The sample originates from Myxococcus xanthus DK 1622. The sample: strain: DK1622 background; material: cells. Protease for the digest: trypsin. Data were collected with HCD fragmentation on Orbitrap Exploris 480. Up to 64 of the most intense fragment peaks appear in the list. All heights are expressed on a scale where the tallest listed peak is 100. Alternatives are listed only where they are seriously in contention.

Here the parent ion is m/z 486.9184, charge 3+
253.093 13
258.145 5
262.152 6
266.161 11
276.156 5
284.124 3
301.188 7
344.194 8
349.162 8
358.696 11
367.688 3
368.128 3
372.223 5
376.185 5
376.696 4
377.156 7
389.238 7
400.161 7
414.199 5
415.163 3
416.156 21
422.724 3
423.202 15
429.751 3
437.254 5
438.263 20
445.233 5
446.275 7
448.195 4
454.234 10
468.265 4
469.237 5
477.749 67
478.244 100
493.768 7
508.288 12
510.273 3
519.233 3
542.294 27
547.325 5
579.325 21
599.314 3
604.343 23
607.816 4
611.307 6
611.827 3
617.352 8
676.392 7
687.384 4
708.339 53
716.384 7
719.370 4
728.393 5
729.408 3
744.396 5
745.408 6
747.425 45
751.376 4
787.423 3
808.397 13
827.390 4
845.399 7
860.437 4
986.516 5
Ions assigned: y5 at 617.352 | b4 at 344.194 | b8-NH3^2+ at 349.162 | y3 at 389.238 | y6 at 745.408 | y2 at 276.156 | y2-H2O at 258.145 | y7 at 860.437 | b7 at 599.314 | b6-H2O at 510.273
Peptide: GKTGPSADQEVLEK, 90%
Chemical formula: C61H103N17O24; Error: -1.9 ppm; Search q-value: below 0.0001; From protein: DNA polymerase I (polA, Q1D7R1); Species: Myxococcus xanthus; Measured neutral mass: 1457.733 Da
Probably mixed in: YGM[+15.9949]GTAISR (2+, m/z 486.23): y2 at 262.152 | b3 at 368.128 | y4 at 446.275 | y6 at 604.343 | y7 at 751.376 | y8 at 808.397